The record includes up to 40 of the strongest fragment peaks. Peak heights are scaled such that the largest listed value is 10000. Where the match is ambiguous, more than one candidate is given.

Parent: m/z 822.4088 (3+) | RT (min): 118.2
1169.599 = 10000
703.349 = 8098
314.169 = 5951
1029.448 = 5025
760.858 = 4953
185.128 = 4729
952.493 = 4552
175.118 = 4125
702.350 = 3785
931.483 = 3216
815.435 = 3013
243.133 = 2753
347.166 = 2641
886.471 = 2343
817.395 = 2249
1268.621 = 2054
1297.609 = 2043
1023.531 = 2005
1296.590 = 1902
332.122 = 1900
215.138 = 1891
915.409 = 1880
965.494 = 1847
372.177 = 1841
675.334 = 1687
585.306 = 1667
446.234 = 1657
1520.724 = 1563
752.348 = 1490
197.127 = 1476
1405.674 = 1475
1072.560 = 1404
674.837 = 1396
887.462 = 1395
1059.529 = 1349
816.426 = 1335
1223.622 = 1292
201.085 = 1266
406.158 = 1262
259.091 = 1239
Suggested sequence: RGNAGDC[Carbamidomethyl]LANPAVPWGQGIDIQR
Confidence: very likely, 90%
Calculated monoisotopic mass: 2464.2030 Da; Mass error: +0.6 ppm; Share of listed intensity explained: 26%; Backbone bonds with an ion: 6 of 22; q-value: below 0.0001; Protein match: Glutamate receptor 1 (Gria1, P23818); Location: 317-339; Protein's organism: Mus musculus; Neutral mass: 2464.205 Da
Identified fragments: y10 = 1169.599, b10 = 1029.448, y1 = 175.118, y8 = 886.471, b13 = 1296.590, b9 = 915.409, y10²⁺ = 585.306, y9 = 1072.560

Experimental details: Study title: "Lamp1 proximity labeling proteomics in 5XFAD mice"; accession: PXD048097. The analysed material came from Mus musculus. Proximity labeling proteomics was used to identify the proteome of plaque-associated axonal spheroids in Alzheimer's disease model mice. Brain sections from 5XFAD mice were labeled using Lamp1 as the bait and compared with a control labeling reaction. The sample: treatment: proximity labeling with Lamp1 bait. The protease here was trypsin. Acquisition: HCD on Q Exactive.